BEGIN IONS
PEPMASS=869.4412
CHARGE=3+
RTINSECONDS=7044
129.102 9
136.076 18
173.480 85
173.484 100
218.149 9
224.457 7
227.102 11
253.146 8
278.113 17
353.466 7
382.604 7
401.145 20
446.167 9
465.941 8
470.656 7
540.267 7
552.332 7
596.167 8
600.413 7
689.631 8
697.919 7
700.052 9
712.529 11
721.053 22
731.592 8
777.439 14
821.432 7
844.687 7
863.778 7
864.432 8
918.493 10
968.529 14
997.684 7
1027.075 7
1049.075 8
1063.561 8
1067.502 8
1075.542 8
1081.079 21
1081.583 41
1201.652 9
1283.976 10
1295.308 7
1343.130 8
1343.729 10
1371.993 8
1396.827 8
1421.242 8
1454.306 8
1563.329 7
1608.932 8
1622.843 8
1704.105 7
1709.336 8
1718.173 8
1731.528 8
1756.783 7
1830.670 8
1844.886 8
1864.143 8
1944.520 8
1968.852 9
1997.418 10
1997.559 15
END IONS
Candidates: {"[-17.0265]-QGYNPEVVDLISLKPFDM[+15.9949]ETIAK": "60%", "anything else": "40%"}
Annotated peaks:
- 1081.583: y19++ M+1
- 1081.079: y19++
- 136.076: imm Y
- 918.493: y16++
- 446.167: b4+
- 218.149: y2+
- 129.102: y1-H2O+
- 1067.502: y9+
- 1049.075: y19-CH4SO++

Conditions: Organism: Chlamydomonas reinhardtii. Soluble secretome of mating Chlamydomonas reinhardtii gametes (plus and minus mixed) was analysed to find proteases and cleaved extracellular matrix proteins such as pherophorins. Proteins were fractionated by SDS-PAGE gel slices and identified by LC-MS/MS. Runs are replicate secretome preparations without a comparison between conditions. Soluble mating secretome separated by SDS-PAGE, gel slices in-gel digested with trypsin; nanoUPLC C18 reversed-phase, 3-35% acetonitrile gradient, Orbitrap Fusion DDA; Mascot search. Sample details: material: soluble secretome of mating gametes; extract: SDS-PAGE gel slice, tryptic digest. The protein sample was treated with trypsin for digestion. The instrument in this experiment was Orbitrap Fusion; ions were fragmented by HCD.